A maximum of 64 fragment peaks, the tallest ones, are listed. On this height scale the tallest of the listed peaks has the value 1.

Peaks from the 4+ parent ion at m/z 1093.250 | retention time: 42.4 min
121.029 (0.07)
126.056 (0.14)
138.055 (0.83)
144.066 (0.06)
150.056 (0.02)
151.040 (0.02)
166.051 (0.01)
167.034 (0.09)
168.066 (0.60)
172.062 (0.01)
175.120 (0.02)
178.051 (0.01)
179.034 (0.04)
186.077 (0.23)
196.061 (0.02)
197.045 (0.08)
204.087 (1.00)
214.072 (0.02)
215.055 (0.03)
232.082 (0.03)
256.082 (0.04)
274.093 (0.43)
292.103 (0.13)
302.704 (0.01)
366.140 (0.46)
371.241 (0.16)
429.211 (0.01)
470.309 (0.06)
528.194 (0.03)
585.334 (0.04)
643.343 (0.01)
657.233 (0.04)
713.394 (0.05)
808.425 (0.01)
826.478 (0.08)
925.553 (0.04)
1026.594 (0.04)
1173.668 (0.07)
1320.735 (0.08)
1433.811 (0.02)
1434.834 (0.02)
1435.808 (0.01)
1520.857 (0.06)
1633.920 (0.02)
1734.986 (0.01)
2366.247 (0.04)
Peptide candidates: unassigned
Measured neutral mass: 4368.971 Da

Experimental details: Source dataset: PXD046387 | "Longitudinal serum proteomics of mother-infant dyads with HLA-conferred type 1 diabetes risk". Sample: Homo sapiens. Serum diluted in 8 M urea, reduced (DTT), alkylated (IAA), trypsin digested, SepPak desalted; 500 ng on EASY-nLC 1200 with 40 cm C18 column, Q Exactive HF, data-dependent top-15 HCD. Experimental condition: material: serum; clinical group: HLA-conferred type 1 diabetes risk. Peptides were generated by digestion with trypsin. Fragmentation by HCD; spectra measured on Q Exactive HF.